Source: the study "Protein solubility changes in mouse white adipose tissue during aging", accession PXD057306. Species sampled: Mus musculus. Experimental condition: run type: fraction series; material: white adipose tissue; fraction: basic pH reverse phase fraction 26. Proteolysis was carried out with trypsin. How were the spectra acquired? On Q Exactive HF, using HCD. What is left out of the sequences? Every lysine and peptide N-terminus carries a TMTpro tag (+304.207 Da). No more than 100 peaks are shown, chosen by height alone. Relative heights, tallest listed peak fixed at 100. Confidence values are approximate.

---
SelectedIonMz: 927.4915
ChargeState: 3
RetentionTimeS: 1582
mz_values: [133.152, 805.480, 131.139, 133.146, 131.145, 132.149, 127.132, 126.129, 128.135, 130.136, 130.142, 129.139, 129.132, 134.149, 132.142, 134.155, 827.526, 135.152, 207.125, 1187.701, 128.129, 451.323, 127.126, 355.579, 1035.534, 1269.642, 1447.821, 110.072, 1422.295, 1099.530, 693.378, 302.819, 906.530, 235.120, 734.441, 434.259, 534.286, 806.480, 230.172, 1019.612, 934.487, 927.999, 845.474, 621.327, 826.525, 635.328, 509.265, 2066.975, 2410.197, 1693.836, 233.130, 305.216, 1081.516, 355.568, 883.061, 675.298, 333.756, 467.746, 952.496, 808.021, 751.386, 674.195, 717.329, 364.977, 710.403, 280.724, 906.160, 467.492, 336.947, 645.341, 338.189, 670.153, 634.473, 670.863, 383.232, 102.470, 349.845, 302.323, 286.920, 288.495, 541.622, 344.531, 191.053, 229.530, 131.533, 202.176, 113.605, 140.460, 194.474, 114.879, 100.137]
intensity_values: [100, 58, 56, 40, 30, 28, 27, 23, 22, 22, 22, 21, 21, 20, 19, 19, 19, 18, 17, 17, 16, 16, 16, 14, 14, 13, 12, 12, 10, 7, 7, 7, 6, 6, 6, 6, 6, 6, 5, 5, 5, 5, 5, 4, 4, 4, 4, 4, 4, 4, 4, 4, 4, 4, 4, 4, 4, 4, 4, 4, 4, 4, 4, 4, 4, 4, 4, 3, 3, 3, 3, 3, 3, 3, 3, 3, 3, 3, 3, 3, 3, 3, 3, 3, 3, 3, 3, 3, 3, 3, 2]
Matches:
1. ESTATGTM[Oxidation]PHPYPALTPEQK - secure
Modified residues: oxidation on M8
Elemental formula: C110[13C]14H196N26[15N]4O39S
Monoisotopic mass: 2779.4348 Da
Precursor error: +6.4 ppm
Intensity explained: 75%
Bond coverage: 10 of 19
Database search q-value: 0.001
Source protein: Fructose-bisphosphate aldolase (Aldoa, A6ZI44)
Order not fixed by the main ion series: S2-A4, T5-T7, P9-H10, P11-Y12, P13-A14, P17-Q19
Fragment ions: y1 = 451.323; y4 = 805.480; y5 = 906.530; y6 = 1019.612; y8 = 1187.701; y10 = 1447.821; b1 = 434.259; b4 = 693.378; b7 = 952.496; b8 = 1099.530; y16-H2O²⁺ = 1035.534; b7-H2O = 934.487; b8-H2O = 1081.516; b10-CH4SO = 1269.642; precursor-CH4SO³⁺ = 906.160; int PALT = 383.232; Imm-H = 110.072; whole tag = 305.216; tag reporter = 126.129; tag reporter = 127.126; tag reporter = 127.132; tag reporter = 128.129; tag reporter = 128.135; tag reporter = 129.132; tag reporter = 129.139; tag reporter = 130.136; tag reporter = 130.142; tag reporter = 131.139; tag reporter = 131.145; tag reporter = 132.142; tag reporter = 132.149; tag reporter = 133.146; tag reporter = 133.152; tag reporter = 134.149; tag reporter = 134.155; tag reporter = 135.152; y4 M+1 = 806.480